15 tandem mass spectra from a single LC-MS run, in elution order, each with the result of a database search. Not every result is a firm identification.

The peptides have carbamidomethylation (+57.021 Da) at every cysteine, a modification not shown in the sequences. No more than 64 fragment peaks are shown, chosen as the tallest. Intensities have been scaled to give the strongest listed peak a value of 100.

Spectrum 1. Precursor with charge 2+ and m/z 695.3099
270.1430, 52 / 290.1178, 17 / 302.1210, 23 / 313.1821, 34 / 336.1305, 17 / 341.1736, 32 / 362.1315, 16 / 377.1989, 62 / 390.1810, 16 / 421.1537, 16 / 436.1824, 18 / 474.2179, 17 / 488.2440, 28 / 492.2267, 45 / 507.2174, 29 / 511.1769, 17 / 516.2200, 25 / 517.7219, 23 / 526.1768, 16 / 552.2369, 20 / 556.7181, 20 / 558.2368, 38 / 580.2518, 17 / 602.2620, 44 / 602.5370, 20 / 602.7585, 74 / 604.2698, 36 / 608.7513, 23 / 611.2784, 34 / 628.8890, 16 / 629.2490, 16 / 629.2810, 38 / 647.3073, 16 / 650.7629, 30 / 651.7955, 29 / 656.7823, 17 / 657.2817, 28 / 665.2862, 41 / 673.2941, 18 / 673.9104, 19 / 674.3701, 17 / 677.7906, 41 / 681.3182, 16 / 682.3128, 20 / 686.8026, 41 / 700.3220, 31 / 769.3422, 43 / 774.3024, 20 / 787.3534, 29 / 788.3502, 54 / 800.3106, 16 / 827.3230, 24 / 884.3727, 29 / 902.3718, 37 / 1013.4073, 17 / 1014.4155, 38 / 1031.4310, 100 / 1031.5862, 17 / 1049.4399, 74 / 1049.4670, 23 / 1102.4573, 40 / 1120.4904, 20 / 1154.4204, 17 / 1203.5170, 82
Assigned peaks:
y3+ 377.20
y4+ 492.23
y5+ 629.28
y6+ 700.32
y7+ 769.34
y8+ 884.37
y9+ 1031.43
y9++ 516.22
y10+ 1102.46
y11+ 1203.52
y11++ 602.26
y12++ 651.80
b10++ 507.22
y4-H2O+ 474.22
y5-H2O+ 611.28
y6-H2O+ 682.31
y9-NH3+ 1014.42
b3-H2O+ 270.14
b4-H2O+ 341.17
b5-H2O+ 488.24
parent-NH3++ 686.80
Peptide: SVTAFDS(-18.01)AHDTEK [60%]; alternatively SVTAFD(-18.01)SAHDTEK [15%]; alternatively SVT(-18.01)AFDSAHDTEK [5%]
Too few site-determining ions to place the modification firmly.

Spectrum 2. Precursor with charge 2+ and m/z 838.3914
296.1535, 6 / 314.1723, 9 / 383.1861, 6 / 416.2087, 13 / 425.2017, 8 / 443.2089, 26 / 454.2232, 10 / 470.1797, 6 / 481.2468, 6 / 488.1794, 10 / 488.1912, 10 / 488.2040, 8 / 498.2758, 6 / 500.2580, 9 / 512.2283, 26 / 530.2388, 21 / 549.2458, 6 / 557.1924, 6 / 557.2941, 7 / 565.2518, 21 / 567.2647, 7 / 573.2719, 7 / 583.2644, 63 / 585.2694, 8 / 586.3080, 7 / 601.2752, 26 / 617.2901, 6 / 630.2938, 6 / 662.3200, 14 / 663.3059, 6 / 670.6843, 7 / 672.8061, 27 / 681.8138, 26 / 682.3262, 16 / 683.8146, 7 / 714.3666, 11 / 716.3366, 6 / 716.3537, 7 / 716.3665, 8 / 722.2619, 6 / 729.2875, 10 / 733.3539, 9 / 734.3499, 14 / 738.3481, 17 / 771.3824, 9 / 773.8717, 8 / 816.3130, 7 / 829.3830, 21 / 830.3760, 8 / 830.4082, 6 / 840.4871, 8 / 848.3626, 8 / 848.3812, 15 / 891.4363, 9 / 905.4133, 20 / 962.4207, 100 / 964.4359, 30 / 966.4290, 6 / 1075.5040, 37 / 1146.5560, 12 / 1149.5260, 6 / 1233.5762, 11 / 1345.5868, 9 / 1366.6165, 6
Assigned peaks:
y5+ 662.32
y6+ 733.35
y7+ 848.38
y8+ 905.41
y9+ 962.42
y10+ 1075.50
y11+ 1146.56
y12+ 1233.58
y12++ 617.29
y13++ 681.81
y14++ 738.35
y15++ 773.87
b3+ 314.17
b4+ 443.21
b5+ 530.24
b6+ 601.28
b7+ 714.37
b8+ 771.38
y4-H2O+ 481.25
y6-NH3+ 716.34
y7-H2O+ 830.38
y11-NH3++ 565.25
y13-NH3+ 1345.59
y13-H2O++ 672.81
b3-H2O+ 296.15
b4-H2O+ 425.20
b5-H2O+ 512.23
b6-H2O+ 583.26
parent-H2O++ 829.38
Peptide: EAIESAIGGN(+0.98)AYQHSK [95%]

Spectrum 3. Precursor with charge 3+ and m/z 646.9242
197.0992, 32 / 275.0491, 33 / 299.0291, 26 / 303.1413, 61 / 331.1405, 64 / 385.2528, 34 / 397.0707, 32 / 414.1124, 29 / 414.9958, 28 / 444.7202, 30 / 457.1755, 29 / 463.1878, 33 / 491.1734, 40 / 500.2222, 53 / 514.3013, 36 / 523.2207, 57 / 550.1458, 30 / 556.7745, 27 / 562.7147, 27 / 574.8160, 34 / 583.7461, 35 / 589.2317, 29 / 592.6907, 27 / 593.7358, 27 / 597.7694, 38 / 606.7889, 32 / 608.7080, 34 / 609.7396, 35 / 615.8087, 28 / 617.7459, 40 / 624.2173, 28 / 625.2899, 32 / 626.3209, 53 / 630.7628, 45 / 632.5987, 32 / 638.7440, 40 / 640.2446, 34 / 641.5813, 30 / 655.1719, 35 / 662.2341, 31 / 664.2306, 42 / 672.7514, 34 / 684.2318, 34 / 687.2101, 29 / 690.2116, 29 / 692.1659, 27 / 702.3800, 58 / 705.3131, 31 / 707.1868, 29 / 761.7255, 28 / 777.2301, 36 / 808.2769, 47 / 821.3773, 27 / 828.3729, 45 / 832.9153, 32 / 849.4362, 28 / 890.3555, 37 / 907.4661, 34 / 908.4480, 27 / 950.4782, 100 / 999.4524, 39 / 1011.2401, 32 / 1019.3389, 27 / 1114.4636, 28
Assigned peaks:
y5+ 626.32
y7+ 828.37
y9+ 999.45
y9++ 500.22
y10+ 1114.46
b3+ 331.14
b4+ 491.17
b6+ 662.23
y11-NH3++ 630.76
b7-NH3+ 808.28
a3+ 303.14
Peptide: CGLCGNYDGNSDNDHLK [90%]

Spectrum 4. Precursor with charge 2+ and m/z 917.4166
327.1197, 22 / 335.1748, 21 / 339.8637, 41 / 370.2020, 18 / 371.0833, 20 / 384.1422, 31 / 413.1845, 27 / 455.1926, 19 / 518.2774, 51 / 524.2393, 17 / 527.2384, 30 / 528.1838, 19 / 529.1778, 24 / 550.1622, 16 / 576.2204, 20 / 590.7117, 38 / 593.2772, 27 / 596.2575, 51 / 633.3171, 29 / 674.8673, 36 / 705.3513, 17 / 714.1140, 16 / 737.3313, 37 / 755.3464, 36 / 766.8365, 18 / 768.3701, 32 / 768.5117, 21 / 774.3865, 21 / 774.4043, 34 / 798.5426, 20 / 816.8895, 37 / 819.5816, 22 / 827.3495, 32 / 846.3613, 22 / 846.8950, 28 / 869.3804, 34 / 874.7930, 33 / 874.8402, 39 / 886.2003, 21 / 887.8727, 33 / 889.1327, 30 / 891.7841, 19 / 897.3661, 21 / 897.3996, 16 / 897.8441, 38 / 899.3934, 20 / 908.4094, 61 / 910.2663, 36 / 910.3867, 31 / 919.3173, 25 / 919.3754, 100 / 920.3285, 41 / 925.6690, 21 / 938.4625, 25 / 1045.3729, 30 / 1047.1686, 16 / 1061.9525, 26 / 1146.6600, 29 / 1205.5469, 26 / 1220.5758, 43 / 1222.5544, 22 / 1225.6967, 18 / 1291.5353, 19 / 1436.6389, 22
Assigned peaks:
y4+ 518.28
y6+ 774.40
y10+ 1220.58
y12+ 1436.64
y13++ 768.37
y14++ 816.89
b10+ 897.40
b7-H2O+ 596.26
parent-H2O++ 908.41
Peptide: SGGPVDTGPEYQQELEK [85%]

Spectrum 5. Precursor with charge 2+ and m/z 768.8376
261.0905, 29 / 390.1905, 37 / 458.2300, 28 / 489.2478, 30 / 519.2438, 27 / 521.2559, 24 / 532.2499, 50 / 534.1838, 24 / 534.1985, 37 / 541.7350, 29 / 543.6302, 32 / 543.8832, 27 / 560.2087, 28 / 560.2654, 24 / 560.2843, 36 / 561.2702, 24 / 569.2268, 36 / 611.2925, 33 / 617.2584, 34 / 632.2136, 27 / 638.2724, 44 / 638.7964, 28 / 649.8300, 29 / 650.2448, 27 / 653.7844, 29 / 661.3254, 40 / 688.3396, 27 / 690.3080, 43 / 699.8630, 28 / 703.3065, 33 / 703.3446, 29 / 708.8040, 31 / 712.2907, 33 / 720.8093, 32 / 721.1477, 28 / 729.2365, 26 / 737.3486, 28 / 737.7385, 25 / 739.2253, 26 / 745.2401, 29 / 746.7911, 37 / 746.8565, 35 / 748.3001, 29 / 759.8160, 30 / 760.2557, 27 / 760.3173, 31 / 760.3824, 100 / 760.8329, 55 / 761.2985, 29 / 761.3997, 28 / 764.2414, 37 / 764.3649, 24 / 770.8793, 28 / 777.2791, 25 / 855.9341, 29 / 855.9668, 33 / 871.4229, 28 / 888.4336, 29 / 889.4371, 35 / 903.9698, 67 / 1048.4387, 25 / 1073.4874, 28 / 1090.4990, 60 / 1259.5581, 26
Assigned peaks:
y4+ 489.25
y5+ 560.28
y6+ 661.33
y7+ 760.38
y8+ 889.44
y10+ 1090.50
y11++ 638.80
b2+ 261.09
b4+ 534.20
b6+ 777.28
b9+ 1048.44
y8-H2O+ 871.42
y10-NH3+ 1073.49
y11-NH3+ 1259.56
b6-NH3+ 760.26
parent-NH3++ 760.32
Peptide: MEWSNEVTANAQ(+0.98)R [50%]; alternatively MEWSNEVTAN(+0.98)AQR [45%]
Too few site-determining ions to place the modification firmly.

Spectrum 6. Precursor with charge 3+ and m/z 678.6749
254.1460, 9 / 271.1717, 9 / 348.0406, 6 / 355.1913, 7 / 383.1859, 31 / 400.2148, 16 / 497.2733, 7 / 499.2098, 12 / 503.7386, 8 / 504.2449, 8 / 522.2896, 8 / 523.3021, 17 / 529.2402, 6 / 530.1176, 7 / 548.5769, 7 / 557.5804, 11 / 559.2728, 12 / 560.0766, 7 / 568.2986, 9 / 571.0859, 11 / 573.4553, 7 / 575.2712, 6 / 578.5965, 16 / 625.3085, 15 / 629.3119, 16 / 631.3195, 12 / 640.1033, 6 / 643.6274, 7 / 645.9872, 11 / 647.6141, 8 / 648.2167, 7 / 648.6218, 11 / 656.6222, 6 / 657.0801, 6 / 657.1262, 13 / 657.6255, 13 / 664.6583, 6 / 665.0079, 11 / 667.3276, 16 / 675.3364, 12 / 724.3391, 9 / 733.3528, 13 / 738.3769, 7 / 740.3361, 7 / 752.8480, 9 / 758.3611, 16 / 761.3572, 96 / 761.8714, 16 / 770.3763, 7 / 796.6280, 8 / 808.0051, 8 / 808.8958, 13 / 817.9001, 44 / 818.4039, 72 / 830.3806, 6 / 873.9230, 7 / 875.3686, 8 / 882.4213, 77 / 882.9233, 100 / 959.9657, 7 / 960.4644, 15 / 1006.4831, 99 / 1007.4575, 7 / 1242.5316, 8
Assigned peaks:
y6+ 738.38
y9+ 1006.48
y12++ 675.34
y14++ 761.36
y15++ 817.90
y16++ 882.42
b2+ 271.17
b3+ 400.21
y13-NH3++ 724.34
y14-NH3++ 752.85
y15-H2O++ 808.90
b2-NH3+ 254.15
b3-NH3+ 383.19
b6-H2O+ 667.33
y15++ isotope 818.40
y16++ isotope 882.92
Peptide: VK(+43.01)EIGDTNKPGNTDFSIR [35%]; alternatively (+43.01)-VKEIGDTNKPGNTDFSIR [5%]
Too few site-determining ions to place the modification firmly.

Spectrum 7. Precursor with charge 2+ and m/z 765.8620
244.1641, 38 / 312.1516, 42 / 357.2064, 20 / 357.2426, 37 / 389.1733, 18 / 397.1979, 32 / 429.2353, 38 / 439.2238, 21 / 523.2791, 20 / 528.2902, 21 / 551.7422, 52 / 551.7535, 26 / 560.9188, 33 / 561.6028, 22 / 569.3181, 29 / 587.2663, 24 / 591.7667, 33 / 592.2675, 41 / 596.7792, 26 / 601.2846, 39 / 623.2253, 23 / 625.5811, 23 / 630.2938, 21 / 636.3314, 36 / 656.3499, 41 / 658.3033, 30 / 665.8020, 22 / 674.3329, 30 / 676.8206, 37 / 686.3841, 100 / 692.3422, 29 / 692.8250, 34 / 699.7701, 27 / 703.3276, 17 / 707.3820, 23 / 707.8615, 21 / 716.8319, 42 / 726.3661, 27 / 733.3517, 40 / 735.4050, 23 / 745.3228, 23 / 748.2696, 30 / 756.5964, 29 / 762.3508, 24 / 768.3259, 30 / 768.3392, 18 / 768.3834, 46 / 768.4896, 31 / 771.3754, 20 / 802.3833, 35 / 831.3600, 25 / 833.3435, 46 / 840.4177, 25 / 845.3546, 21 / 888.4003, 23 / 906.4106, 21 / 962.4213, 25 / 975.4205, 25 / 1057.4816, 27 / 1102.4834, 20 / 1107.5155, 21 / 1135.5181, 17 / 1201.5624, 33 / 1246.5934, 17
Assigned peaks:
y3+ 397.20
y7+ 845.35
y9+ 1102.48
y9++ 551.75
y10+ 1201.56
y10++ 601.28
y11++ 665.80
b4+ 429.24
b6+ 686.38
b12++ 692.83
b3-H2O+ 312.15
Peptide: VTEVKEDDAFYSK [50%]

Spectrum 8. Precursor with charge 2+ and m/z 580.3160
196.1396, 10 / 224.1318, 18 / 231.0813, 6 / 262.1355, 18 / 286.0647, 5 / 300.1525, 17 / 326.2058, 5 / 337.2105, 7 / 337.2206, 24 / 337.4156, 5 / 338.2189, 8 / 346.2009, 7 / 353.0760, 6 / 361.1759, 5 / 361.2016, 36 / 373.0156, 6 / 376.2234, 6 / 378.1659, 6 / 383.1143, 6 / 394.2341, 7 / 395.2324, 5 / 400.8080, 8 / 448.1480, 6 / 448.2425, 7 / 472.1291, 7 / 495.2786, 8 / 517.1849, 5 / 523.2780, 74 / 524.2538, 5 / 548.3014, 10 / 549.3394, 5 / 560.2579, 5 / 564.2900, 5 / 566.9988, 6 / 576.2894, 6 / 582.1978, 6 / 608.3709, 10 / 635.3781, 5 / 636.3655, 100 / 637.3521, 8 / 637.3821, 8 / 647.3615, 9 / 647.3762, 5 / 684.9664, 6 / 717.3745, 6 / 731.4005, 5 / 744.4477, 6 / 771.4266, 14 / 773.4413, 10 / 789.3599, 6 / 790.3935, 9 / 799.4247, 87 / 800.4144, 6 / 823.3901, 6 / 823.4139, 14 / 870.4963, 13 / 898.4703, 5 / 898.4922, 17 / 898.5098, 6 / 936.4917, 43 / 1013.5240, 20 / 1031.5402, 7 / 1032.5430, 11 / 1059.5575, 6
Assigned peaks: no assignments
Peptide: none found

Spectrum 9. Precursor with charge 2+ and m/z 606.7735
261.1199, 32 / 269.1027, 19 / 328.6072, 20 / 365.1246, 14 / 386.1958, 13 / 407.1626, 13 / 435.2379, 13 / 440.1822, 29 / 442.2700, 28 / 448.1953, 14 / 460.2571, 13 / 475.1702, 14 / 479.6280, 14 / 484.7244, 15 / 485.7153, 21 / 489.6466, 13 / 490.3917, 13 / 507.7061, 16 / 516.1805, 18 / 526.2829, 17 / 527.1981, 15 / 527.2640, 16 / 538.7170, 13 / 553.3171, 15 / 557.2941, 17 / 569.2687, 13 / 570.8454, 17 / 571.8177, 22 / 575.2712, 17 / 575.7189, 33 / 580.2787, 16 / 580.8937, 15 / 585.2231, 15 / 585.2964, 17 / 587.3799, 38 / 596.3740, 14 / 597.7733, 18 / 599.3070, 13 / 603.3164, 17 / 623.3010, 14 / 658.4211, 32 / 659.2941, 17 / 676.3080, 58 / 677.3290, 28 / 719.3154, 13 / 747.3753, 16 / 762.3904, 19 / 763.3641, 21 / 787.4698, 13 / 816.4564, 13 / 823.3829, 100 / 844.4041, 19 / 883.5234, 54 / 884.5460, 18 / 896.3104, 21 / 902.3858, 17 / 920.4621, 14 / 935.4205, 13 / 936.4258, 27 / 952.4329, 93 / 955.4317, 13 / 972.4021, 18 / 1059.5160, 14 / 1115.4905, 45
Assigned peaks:
y5+ 575.27
y6+ 676.31
y7+ 823.38
y8+ 952.43
y9+ 1115.49
b2+ 261.12
y3-NH3+ 386.20
y6-NH3+ 659.29
parent-H2O++ 597.77
Peptide: PYEFTDGDLR [99%]

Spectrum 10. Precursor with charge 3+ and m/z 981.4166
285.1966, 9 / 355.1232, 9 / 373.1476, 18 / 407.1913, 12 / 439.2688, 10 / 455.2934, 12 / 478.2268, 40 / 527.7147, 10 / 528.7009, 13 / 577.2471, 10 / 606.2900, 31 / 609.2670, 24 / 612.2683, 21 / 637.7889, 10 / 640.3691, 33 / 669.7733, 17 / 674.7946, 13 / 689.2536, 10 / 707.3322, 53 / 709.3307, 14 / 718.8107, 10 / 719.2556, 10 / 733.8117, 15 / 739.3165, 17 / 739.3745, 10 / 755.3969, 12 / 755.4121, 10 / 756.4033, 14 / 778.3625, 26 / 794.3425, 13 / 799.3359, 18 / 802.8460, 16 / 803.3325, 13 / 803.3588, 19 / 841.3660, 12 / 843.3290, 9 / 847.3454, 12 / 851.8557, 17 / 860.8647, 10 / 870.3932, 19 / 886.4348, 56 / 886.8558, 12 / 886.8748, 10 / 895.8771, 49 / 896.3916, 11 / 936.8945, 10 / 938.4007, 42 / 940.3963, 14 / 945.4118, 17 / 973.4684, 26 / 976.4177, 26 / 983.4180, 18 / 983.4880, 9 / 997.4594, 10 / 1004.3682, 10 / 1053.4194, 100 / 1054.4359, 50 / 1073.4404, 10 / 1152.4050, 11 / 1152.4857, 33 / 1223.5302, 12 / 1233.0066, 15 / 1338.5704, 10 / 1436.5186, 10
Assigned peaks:
y3+ 407.19
y4+ 478.23
y5+ 606.29
y6+ 707.33
y7+ 778.36
y8+ 938.40
y9+ 1053.42
y10+ 1152.49
y11+ 1223.53
y11++ 612.27
y12+ 1338.57
y12++ 669.77
y13++ 733.81
b4+ 455.29
b6+ 640.37
b7+ 755.40
b8+ 886.43
b9+ 973.47
b11++ 609.27
b12++ 674.79
b14++ 802.85
b16++ 895.88
b17++ 945.41
b22++ 1233.01
b14-NH3++ 794.34
b15-NH3++ 851.86
b16-H2O++ 886.87
b17-NH3++ 936.89
Peptide: AVIK(+43.01)NADMSEDMQQDAVDCATQAMEK [45%]; alternatively (+43.01)-AVIKNADMSEDMQQDAVDCATQAMEK [35%]
Too few site-determining ions to place the modification firmly.

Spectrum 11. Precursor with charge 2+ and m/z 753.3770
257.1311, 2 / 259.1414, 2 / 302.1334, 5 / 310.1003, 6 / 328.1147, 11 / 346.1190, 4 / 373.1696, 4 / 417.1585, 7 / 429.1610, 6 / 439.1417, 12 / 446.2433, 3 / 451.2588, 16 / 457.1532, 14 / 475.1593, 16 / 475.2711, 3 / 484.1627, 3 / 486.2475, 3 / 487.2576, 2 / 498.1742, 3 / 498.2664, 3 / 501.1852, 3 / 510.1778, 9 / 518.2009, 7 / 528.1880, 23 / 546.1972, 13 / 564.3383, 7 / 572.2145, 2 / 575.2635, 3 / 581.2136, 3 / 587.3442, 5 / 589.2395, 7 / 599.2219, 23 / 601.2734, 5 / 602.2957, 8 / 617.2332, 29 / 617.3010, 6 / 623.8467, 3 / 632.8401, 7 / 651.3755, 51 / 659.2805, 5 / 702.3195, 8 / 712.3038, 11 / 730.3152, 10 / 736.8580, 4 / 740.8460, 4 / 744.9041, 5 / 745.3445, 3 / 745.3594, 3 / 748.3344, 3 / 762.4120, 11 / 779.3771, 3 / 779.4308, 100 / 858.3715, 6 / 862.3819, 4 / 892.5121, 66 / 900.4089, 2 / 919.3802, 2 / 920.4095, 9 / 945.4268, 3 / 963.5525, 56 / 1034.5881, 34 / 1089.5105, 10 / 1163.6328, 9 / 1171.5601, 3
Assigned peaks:
y4+ 446.24
y6+ 617.30
y7+ 748.33
y8+ 862.38
y11+ 1089.51
b6+ 587.34
Peptide: VGFIGLGNMGNPMAK [75%]

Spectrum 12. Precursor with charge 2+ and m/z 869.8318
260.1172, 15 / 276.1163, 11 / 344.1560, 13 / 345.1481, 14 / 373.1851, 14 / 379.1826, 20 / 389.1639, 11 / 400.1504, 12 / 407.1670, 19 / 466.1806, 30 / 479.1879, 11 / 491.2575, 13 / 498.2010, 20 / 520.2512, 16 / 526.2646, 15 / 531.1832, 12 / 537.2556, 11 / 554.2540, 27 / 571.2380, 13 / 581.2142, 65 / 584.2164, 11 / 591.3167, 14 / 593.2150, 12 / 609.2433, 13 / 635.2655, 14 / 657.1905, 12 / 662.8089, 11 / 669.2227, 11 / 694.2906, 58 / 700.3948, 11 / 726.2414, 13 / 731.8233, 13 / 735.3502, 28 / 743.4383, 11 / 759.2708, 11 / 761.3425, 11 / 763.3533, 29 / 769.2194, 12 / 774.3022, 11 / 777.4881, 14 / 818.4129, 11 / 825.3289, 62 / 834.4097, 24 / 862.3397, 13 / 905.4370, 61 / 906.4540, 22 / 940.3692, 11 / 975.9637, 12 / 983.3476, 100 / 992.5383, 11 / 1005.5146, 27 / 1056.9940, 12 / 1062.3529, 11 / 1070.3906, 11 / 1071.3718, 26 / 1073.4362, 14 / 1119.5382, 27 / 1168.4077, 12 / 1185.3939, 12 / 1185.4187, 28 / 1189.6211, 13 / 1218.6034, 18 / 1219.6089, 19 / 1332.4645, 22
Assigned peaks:
y4+ 581.21
y5+ 694.29
y8+ 1070.39
y9+ 1185.42
y9++ 593.22
y10+ 1332.46
b5+ 554.25
y7-H2O+ 983.35
y9-NH3+ 1168.41
y9-H2O++ 584.22
y13-H2O++ 825.33
a5+ 526.26
int(FFDS(-18.01)) 479.19
Peptide: ATSFFDS(-18.01)CM(+15.99)LDMCR [30%]; alternatively ATSFFD(-18.01)SCM(+15.99)LDMCR [10%]
Too few site-determining ions to place the modification firmly.

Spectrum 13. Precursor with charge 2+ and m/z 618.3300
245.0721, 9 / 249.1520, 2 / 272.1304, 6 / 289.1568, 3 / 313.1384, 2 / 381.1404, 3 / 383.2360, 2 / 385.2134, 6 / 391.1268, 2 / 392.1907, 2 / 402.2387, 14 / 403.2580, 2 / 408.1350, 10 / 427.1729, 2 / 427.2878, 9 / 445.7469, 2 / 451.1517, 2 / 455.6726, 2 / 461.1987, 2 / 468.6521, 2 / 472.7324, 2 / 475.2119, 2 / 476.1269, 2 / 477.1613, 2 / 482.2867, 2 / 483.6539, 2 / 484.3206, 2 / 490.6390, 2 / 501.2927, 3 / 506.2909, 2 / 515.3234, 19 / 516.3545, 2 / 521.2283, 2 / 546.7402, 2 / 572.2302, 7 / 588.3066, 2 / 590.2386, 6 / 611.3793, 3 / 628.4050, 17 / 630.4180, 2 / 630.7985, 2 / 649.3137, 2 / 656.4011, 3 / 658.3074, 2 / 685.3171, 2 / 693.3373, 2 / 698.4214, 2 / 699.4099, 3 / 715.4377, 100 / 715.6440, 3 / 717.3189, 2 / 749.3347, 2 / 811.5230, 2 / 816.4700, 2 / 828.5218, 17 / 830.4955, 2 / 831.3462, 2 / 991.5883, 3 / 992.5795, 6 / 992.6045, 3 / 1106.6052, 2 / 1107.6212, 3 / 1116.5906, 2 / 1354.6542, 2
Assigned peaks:
y2+ 289.16
y3+ 402.24
y4+ 515.32
y5+ 628.41
y6+ 715.44
y7+ 828.52
y8+ 991.59
y9+ 1106.61
b2+ 245.07
b3+ 408.14
y2-NH3+ 272.13
y3-NH3+ 385.21
y5-NH3+ 611.38
y6-NH3+ 698.42
b5-H2O+ 590.24
int(LSLI) 427.29
Peptide: EDYLSLILNR [99%]

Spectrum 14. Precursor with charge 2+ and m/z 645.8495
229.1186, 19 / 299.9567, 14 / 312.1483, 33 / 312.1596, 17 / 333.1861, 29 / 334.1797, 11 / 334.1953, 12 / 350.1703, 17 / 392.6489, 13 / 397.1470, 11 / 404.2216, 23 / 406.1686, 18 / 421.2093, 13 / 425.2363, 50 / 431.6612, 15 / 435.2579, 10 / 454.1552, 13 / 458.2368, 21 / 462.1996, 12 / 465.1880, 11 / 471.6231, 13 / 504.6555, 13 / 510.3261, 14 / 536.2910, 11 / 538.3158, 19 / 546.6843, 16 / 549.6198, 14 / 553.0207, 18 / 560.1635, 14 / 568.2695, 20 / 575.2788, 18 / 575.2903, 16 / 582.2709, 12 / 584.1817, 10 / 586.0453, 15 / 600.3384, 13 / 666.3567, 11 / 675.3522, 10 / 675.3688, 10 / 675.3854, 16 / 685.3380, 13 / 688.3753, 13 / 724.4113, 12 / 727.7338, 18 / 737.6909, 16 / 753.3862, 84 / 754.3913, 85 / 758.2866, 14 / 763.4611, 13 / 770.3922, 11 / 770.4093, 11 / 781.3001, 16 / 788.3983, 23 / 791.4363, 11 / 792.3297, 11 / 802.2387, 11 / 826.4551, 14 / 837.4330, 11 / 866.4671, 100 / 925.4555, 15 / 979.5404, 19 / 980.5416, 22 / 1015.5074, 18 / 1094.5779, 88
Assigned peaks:
y2+ 333.19
y3+ 404.22
y5+ 666.36
y6+ 753.39
y7+ 866.47
y8+ 979.54
y9+ 1094.58
b3+ 312.15
b4+ 425.24
b5+ 538.32
b7+ 788.40
b7-H2O+ 770.41
a5+ 510.33
int(SYV) 350.17
y8+ isotope 980.54
Peptide: PVDILSYVAWK [99%]

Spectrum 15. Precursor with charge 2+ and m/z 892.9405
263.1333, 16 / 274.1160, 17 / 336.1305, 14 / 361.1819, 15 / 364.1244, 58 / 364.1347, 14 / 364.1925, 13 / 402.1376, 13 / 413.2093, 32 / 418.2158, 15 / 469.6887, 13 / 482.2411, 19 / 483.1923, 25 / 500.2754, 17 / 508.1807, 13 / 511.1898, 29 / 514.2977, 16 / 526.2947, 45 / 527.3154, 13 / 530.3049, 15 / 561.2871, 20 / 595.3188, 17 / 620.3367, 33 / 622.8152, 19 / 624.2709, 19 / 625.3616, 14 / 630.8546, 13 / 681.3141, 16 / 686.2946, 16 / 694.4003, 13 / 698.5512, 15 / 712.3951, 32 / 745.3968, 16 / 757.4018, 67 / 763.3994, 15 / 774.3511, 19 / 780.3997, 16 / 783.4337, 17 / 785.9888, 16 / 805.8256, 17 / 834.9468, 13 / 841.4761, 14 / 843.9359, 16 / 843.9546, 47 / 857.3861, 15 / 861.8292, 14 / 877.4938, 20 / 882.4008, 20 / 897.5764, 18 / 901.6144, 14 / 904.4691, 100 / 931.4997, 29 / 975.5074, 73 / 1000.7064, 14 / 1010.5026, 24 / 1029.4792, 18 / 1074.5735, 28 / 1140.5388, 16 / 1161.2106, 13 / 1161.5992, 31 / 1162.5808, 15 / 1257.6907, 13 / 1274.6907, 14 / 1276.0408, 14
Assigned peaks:
y5+ 561.29
y7+ 757.40
y8+ 904.47
y9+ 975.51
y10+ 1074.57
y11+ 1161.60
y12+ 1274.69
b3+ 364.12
b4+ 511.19
b5+ 624.27
b4-H3PO4+ 413.21
b5-H3PO4+ 526.29
b7-H3PO4+ 712.40
b8-H3PO4+ 783.43
a3+ 336.13
a4+ 483.19
parent-H3PO4++ 843.95
Peptide: S(+79.97)PVFLSVAFPVEDVAK [95%]

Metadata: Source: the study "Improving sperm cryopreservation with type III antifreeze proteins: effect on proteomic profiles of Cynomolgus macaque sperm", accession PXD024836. Sample conditions: organism: Macaca fascicularis; material: sperm. Digestion of the proteins employed trypsin. Recorded on timsTOF Pro.